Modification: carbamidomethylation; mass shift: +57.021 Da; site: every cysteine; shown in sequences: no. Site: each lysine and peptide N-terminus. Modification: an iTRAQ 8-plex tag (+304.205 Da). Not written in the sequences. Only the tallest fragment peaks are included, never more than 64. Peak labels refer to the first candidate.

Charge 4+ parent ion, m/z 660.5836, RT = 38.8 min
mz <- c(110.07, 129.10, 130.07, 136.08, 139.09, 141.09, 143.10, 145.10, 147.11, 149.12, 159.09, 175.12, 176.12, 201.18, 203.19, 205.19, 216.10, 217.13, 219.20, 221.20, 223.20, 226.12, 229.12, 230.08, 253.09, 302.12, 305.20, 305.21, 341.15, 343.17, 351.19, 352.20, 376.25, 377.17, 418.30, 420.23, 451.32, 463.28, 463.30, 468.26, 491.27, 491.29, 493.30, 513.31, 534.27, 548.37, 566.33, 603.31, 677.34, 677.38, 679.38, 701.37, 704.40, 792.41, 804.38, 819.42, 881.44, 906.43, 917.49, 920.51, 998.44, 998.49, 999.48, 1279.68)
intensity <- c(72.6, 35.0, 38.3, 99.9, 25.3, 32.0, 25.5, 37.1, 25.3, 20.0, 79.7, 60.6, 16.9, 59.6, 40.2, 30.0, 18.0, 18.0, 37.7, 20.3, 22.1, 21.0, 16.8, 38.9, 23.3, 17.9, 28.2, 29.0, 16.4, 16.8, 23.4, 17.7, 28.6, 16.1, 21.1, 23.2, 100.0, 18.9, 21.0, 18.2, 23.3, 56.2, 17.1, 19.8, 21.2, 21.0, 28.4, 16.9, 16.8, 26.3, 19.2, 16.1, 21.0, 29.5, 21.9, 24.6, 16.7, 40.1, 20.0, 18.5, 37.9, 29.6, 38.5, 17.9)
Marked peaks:
451.32: y1
352.20: y3(2+)
917.49: y5
1279.68: y8
491.29: b1
677.38: b2
792.41: b3
906.43: b4
463.30: a1
110.07: immonium H
159.09: immonium W
305.21: intact tag
ID: WWDNLNNLSQFVDHDK
Probability: 0.90
Competing matches: none in contention
Modified residues: only the fixed ones
Chemical formula: C106[13C]14H175N31[15N]2O34
Precursor mass error: -12.7 ppm
Share of listed intensity explained: 27%
Bond coverage: 8 of 15
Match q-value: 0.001
Order taken from the database: L5-L8, S9-F11, V12-D13, H14-D15

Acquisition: The sample was obtained from Felis catus. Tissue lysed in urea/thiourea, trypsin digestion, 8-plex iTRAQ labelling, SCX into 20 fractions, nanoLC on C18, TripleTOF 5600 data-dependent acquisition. Sample details: time: 7 days post-infection. Enzyme used for proteolysis: trypsin. The peptides were measured on TripleTOF 5600.